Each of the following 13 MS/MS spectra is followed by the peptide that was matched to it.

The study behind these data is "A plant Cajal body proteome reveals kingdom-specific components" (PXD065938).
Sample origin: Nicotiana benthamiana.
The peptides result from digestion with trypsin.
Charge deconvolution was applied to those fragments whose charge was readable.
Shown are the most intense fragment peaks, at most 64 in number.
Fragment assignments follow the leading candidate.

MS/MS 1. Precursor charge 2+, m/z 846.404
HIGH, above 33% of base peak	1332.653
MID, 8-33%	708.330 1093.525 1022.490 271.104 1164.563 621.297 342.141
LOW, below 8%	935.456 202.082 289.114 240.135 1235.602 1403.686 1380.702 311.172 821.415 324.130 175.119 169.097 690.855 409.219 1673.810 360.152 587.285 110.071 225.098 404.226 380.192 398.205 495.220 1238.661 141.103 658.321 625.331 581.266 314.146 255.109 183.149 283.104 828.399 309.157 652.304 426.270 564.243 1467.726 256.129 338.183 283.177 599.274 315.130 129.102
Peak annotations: 175.119 y1 +R, 338.183 y2 +Y, 409.219 y3 +A, 621.297 y5 +PD, 708.330 y6 +S, 821.415 y7 +I, 935.456 y8 +N, 1022.490 y9 +S, 1093.525 y10 +A, 1164.563 y11 +A, 1235.602 y12 +A, 1332.653 y13 +P, 1403.686 y14 +A, 202.082 b2 +SN, 289.114 b3 +S, 360.152 b4 +A, 599.274 b7 +PAA, 658.321 y13-NH3 2+, 271.104 b3-H2O, 342.141 b4-H2O, 581.266 b7-H2O, 652.304 b8-H2O, 141.103 internal AP-CO, 169.097 internal AP, 240.135 internal APA, 256.129 internal SAP, 311.172 internal APAA, 398.205 internal PAAAS
Best match: SNSAPAAASNISPDAYR (near certain)
PTMs: none | Bond coverage: 14 of 16

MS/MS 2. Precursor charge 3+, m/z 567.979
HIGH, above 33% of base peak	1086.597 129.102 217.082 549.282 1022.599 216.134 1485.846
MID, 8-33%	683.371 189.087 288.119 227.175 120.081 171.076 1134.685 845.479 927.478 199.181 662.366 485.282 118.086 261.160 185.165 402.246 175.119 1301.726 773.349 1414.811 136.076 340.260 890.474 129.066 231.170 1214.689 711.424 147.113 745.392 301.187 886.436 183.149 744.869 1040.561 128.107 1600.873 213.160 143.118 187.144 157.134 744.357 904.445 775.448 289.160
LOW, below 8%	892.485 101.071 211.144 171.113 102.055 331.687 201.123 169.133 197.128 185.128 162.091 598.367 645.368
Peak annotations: 175.119 y1 +R, 289.160 y2 +N, 402.246 y3 +L, 549.282 y4 +M[Oxidation], 662.366 y5 +L, 331.687 y5 2+, 775.448 y6 +L, 890.474 y7 +D, 1086.597 y9 +PV, 1214.689 y10 +K, 1301.726 y11 +S, 1414.811 y12 +L, 1485.846 y13 +A, 1600.873 y14 +D, 217.082 b2 +TD, 288.119 b3 +A, 927.478 b9, 1040.561 b10 +L, 485.282 y4-CH4SO, 598.367 y5-CH4SO, 1022.599 y9-CH4SO, 189.087 a2, 157.134 internal AL-CO, 169.133 internal PV-CO, 185.128 internal AL, 197.128 internal PV, 199.181 internal LL-CO, 201.123 internal LS, 216.134 internal SK, 227.175 internal LL
Best match: TDALSKPVDLLM[Oxidation]LNR (near certain)
PTMs: oxidation on M12 | Bond coverage: 13 of 14

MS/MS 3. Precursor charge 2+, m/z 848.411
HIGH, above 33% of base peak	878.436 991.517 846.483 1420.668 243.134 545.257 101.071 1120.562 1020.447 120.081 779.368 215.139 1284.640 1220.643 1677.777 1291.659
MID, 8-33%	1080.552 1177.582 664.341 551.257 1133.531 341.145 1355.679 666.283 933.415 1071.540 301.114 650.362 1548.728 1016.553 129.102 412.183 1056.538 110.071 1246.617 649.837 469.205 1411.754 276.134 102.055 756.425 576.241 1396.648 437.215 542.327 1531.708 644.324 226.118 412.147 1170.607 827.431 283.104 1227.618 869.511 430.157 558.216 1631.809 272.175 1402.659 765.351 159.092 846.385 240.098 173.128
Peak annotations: 650.362 y5, 846.483 y7 +PV, 1080.552 y9 +SM[Oxidation], 1227.618 y10 +F, 1284.640 y11 +G, 1355.679 y12 +A, 341.145 b3 +DPQ, 412.183 b4 +A, 469.205 b5 +G, 1016.553 y9-CH4SO, 1220.643 y11-CH4SO, 101.071 Imm-Q, 120.081 Imm-F
Best match: DPQAGFSM[Oxidation]PVTFLNR (very likely)
PTMs: oxidation on M8 | Bond coverage: 6 of 14

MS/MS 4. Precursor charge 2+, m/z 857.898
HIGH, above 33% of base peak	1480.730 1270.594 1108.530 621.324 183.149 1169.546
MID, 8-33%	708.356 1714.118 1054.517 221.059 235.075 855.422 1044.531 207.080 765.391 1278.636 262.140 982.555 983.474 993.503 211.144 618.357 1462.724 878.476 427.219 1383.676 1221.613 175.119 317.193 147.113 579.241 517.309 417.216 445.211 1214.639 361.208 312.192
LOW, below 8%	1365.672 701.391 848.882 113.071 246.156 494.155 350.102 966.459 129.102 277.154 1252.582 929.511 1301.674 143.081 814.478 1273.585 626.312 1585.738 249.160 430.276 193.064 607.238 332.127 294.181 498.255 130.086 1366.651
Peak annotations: 147.113 y1 +K, 262.140 y2 +D, 361.208 y3 +V, 621.324 y5 +PY, 708.356 y6 +S, 855.422 y7 +F, 983.474 y8 +Q, 1054.517 y9 +A, 1169.546 y10 +D, 1270.594 y11 +T, 1383.676 y12 +I, 1480.730 y13 +P, 235.075 b2 +M[Oxidation]S, 332.127 b3 +P, 445.211 b4 +I, 129.102 y1-H2O, 130.086 y1-NH3, 966.459 y8-NH3, 1252.582 y11-H2O, 1365.672 y12-H2O, 1366.651 y12-NH3, 1462.724 y13-H2O, 207.080 a2, 417.216 a4, 183.149 internal PI-CO, 211.144 internal PI, 294.181 internal PIT-H2O, 312.192 internal PIT, 427.219 internal PITD, 498.255 internal PITDA, 626.312 internal PITDAQ
Best match: M[Oxidation]SPITDAQFSPYVDK (very likely)
PTMs: oxidation on M1 | Bond coverage: 12 of 14

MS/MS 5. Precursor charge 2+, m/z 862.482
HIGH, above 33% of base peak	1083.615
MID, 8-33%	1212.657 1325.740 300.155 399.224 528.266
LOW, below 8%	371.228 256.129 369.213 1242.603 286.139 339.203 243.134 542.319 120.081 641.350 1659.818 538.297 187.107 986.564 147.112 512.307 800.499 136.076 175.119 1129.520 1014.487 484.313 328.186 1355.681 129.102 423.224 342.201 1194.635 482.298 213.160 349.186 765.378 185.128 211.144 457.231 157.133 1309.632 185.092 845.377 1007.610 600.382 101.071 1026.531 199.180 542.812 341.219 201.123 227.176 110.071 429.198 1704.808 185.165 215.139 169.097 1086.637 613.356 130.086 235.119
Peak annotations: 175.119 y1 +R, 600.382 y5, 800.499 y7 +TV, 986.564 y9 +GE, 1083.615 y10 +P, 1212.657 y11 +E, 1325.740 y12 +L, 185.128 b2 +IA, 300.155 b3 +D, 399.224 b4 +V, 512.307 b5 +L, 641.350 b6 +E, 157.133 a2, 371.228 a4, 484.313 a5, 613.356 a6, 185.165 internal VL-CO, 201.123 internal TV, 213.160 internal VL, 215.139 internal LE-CO, 243.134 internal LE, 286.139 internal ADV, 328.186 internal DVL, 341.219 internal VLQ, 342.201 internal VLE, 457.231 internal DVLE, 101.071 Imm-Q
Best match: IADVLEPGETVLQALR (near certain)
PTMs: none | Bond coverage: 9 of 15

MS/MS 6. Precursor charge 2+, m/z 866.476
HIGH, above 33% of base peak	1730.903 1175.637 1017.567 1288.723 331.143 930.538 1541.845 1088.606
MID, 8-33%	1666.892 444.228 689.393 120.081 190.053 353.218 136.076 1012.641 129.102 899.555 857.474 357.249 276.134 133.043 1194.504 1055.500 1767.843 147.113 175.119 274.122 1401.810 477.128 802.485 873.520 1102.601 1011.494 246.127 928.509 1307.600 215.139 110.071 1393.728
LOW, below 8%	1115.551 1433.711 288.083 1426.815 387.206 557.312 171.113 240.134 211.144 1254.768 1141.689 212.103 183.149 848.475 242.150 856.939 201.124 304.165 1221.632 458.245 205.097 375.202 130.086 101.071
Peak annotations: 175.119 y1 +R, 689.393 y6, 802.485 y7 +I, 873.520 y8 +A, 930.538 y9 +G, 1017.567 y10 +S, 1088.606 y11 +A, 1175.637 y12 +S, 1288.723 y13 +L, 1401.810 y14 +I, 171.113 b2 +AV, 331.143 b3 +C[Carbamidomethyl], 444.228 b4 +I, 557.312 b5 +L, 857.474 precursor-H2O 2+, 201.124 internal LS, 215.139 internal TL, 242.150 internal GAI, 246.127 internal C[Carbamidomethyl]I-CO, 274.122 internal C[Carbamidomethyl]I, 387.206 internal C[Carbamidomethyl]IL, 133.043 Imm-C(cam)
Best match: AVC[Carbamidomethyl]ILSASGAISNVTLR (near certain)
PTMs: carbamidomethylation on C3 | Bond coverage: 11 of 16

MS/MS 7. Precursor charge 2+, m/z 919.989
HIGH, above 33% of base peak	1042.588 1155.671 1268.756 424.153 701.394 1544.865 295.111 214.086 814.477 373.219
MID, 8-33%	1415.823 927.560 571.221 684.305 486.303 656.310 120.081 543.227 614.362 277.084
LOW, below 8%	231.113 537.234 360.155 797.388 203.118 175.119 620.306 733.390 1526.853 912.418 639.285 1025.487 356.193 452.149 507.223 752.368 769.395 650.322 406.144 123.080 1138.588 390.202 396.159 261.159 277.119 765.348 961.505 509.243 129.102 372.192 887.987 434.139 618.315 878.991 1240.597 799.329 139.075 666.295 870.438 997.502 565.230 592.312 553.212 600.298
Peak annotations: 175.119 y1 +R, 373.219 y3 +PT, 486.303 y4 +L, 614.362 y5 +Q, 701.394 y6 +S, 814.477 y7 +L, 927.560 y8 +L, 1042.588 y9 +D, 1155.671 y10 +I, 1268.756 y11 +L, 1415.823 y12 +F, 1544.865 y13 +E, 295.111 b2 +FM[Oxidation], 424.153 b3 +E, 571.221 b4 +F, 684.305 b5 +L, 797.388 b6 +I, 912.418 b7 +D, 1138.588 b9 +LL, 356.193 y3-NH3, 1526.853 y13-H2O, 231.113 b2-CH4SO, 360.155 b3-CH4SO, 406.144 b3-H2O, 507.223 b4-CH4SO, 553.212 b4-H2O, 620.306 b5-CH4SO, 666.295 b5-H2O, 733.390 b6-CH4SO, 961.505 b8-CH4SO, 396.159 a3, 543.227 a4, 656.310 a5, 769.395 a6, 887.987 precursor-CH4SO 2+, 261.159 internal FL, 277.084 internal M[Oxidation]E, 277.119 internal EF, 372.192 internal EFL-H2O, 390.202 internal EFL, 537.234 internal M[Oxidation]EFL, 120.081 Imm-F
Best match: FM[Oxidation]EFLIDLLSQLPTR (near certain)
PTMs: oxidation on M2 | Bond coverage: 12 of 14

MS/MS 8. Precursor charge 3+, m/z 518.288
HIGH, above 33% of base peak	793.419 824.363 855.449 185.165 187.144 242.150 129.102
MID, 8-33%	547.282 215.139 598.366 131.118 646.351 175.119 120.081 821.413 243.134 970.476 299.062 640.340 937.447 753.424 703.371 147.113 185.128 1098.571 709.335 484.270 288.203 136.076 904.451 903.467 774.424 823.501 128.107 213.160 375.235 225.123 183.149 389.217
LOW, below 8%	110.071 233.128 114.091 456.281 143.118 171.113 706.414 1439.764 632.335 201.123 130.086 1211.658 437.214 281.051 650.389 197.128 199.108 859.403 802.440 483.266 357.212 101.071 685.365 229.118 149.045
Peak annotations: 175.119 y1 +R, 598.366 y5, 855.449 y7 +PC[Carbamidomethyl], 970.476 y8 +D, 1098.571 y9 +K, 1211.658 y10 +L, 1439.764 y12 +EV, 243.134 b2 +IE, 640.340 b11 2+, 225.123 b2-H2O, 215.139 a2, 357.212 internal LKD, 456.281 internal VLKD
Best match: IEVLKDPC[Carbamidomethyl]PLNVR (near certain)
PTMs: carbamidomethylation on C8 | Bond coverage: 9 of 12

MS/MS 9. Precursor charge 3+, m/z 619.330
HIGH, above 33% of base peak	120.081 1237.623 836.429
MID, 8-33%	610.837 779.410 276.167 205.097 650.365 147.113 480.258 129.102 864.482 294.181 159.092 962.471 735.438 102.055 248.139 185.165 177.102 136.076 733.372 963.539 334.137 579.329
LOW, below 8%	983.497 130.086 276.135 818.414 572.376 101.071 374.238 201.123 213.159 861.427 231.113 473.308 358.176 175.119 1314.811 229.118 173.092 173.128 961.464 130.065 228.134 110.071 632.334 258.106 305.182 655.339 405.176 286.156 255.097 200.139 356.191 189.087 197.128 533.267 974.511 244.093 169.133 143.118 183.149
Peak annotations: 147.113 y1 +K, 305.182 y3 +TG, 733.372 y7, 861.427 y8 +Q, 974.511 y9 +L, 213.159 b2 +LV, 655.339 b6, 129.102 y1-H2O, 130.086 y1-NH3, 185.165 a2, 101.071 Imm-Q, 102.055 Imm-E
Best match: LVENAQINLQDALETGK (very likely)
PTMs: none | Bond coverage: 7 of 16

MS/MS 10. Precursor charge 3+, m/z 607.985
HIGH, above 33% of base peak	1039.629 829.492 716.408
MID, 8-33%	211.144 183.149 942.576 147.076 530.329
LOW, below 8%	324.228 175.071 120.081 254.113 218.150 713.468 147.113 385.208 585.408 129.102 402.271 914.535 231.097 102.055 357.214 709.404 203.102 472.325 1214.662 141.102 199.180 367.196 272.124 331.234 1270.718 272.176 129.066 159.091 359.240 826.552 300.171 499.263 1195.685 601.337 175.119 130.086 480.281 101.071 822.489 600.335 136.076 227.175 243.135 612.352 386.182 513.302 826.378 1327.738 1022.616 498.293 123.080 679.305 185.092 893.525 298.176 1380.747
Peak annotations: 175.119 y1 +R, 359.240 y3 +AI, 472.325 y4 +L, 585.408 y5 +I, 713.468 y6 +Q, 826.552 y7 +I, 1270.718 y11, 1327.738 y12 +G, 231.097 b2 +TE, 203.102 a2, 101.071 Imm-Q, 102.055 Imm-E, 136.076 Imm-Y
Best match: TETYGPAEM[Oxidation]IQILAIR (very likely)
PTMs: oxidation on M9 | Bond coverage: 9 of 15

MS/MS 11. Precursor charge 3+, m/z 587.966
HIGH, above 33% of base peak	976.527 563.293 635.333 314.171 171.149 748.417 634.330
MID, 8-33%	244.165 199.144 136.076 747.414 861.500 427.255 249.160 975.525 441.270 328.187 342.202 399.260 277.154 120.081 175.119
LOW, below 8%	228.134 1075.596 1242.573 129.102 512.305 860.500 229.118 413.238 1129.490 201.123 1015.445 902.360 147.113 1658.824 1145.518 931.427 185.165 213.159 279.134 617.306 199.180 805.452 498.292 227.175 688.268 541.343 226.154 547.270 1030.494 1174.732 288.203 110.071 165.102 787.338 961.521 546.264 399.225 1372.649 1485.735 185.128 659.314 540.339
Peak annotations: 147.113 y1 +K, 244.165 y2 +P, 659.314 y5 +HYD, 931.427 y8 +NSA, 1030.494 y9 +V, 1145.518 y10 +D, 1372.649 y12 +NL, 1485.735 y13 +L, 277.154 b2 +YL, 129.102 y1-H2O, 226.154 y2-H2O, 249.160 a2, 110.071 Imm-H, 136.076 Imm-Y
Best match: YLLNLDVNSAHYDPK (very likely)
PTMs: none | Bond coverage: 8 of 14

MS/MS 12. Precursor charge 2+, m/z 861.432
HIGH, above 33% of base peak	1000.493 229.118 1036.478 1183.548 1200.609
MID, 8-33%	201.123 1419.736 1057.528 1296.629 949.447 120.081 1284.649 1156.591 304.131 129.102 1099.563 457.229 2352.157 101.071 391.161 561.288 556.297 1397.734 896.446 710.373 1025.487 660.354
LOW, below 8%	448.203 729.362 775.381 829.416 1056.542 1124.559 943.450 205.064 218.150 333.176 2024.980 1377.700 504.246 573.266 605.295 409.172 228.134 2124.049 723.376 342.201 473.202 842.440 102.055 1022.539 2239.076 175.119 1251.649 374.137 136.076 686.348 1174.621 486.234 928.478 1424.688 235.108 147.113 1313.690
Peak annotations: 175.119 y1 +R, 1000.493 y8, 1099.563 y9 +V, 1200.609 y10 +T, 1313.690 y11 +I, 409.172 b4, 304.131 b3-H2O, 391.161 b4-H2O, 504.246 b5-H2O, 605.295 b6-H2O, 102.055 Imm-E, 120.081 Imm-F
Best match: SSFSITVPEEDLEIR (very likely)
PTMs: none | Bond coverage: 5 of 14

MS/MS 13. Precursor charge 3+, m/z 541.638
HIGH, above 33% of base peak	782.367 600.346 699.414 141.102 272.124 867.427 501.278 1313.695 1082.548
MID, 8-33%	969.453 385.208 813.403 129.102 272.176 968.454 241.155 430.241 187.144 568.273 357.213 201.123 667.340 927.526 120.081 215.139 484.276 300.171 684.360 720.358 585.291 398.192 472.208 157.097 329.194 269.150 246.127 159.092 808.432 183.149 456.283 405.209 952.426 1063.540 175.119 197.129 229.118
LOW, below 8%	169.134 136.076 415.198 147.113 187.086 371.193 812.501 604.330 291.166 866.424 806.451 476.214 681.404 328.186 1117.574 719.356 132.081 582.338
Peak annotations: 147.113 y1 +K, 1117.574 y10, 1313.695 y12 +PV, 197.129 b2 +VP, 129.102 y1-H2O, 201.123 y2-NH3, 385.208 y4-NH3, 169.134 a2
Best match: VPIPVKESLEEPSAK (very likely)
PTMs: none | Bond coverage: 4 of 14